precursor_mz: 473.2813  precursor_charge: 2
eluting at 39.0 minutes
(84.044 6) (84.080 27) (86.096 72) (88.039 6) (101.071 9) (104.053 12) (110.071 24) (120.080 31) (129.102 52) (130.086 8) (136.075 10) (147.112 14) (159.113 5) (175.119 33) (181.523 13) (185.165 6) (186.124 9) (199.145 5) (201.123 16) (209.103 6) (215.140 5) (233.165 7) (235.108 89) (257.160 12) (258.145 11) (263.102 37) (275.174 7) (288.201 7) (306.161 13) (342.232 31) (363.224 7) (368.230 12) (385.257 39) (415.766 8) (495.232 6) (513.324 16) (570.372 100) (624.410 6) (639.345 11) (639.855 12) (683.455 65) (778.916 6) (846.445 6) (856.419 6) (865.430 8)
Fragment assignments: 175.12 -> y1 | 288.20 -> y2 | 385.26 -> y3 | 570.37 -> y5 | 683.46 -> y6 | 342.23 -> y6 2+ | 415.77 -> y7 2+ | 263.10 -> b2 | 368.23 -> y3-NH3 | 88.04 -> a1 | 235.11 -> a2 | 186.12 -> internal-GK | 84.08 -> imm K-NH3 | 86.10 -> imm L/I | 120.08 -> imm F
Match: DFLGKPLR
Probability: 0.99
Also possible: n/a
Elemental formula: C44H72N12O11; Theoretical neutral mass: 944.5444 Da; Error: +3.9 ppm; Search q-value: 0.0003; Protein match: Small nuclear ribonucleoprotein (TGME49_209690, A0A125YM14); Protein positions: 101-108; Measured neutral mass: 944.548 Da

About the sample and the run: Sample from Toxoplasma gondii ME49. Sample conditions: strain: ME49; extract: in-gel tryptic digest. Protein cleavage by trypsin. The spectra were recorded on Orbitrap Eclipse.